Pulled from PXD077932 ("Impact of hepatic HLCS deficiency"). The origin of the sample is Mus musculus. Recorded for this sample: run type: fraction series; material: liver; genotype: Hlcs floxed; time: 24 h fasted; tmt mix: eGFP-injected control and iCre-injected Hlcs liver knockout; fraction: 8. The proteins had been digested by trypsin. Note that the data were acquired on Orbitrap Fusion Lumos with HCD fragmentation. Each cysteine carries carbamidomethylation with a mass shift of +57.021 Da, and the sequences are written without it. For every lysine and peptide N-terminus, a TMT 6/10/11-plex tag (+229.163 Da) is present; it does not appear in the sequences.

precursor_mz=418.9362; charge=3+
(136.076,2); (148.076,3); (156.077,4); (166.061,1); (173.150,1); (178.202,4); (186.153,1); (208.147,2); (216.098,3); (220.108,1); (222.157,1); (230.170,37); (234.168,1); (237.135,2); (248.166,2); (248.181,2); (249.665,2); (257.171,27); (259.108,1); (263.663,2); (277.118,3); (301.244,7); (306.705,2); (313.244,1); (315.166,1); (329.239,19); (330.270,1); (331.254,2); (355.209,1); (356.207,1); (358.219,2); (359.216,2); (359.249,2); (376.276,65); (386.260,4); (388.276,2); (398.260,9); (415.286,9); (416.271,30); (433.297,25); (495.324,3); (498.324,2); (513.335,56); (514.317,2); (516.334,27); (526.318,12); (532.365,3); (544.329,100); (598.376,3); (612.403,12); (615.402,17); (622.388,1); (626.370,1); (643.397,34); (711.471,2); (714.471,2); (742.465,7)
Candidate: VSQVVHK
Confidence in the match: almost certain, 99%
Mods: only the fixed ones
Molecular formula: C51[13C]8H101N13[15N]2O14
Calculated monoisotopic mass: 1253.7862 Da
Precursor mass error: +0.5 ppm
Intensity explained: 83%
Bond coverage: 6 of 6
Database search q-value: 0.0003
Measured neutral mass: 1253.787 Da
Residues whose order the peaks leave open: none
Explained peaks:
- b3, 544.329
- y1, 376.276
- y2, 513.335
- cleaved tag, 230.170
- b4, 643.397
- b2, 416.271
- y2^2, 257.171
- a3, 516.334
- b1, 329.239
- a4, 615.402
- y3, 612.403
- b3-H2O, 526.318
- b2-H2O, 398.260
- a1, 301.244
- b5, 742.465
- int SQ, 216.098
- y2-H2O, 495.324
- a5, 714.471
- int VH, 237.135
- a2, 388.276
- y1-NH3, 359.249
- y4, 711.471
- y3^2, 306.705
- int SQV, 315.166
- b4-NH3, 626.370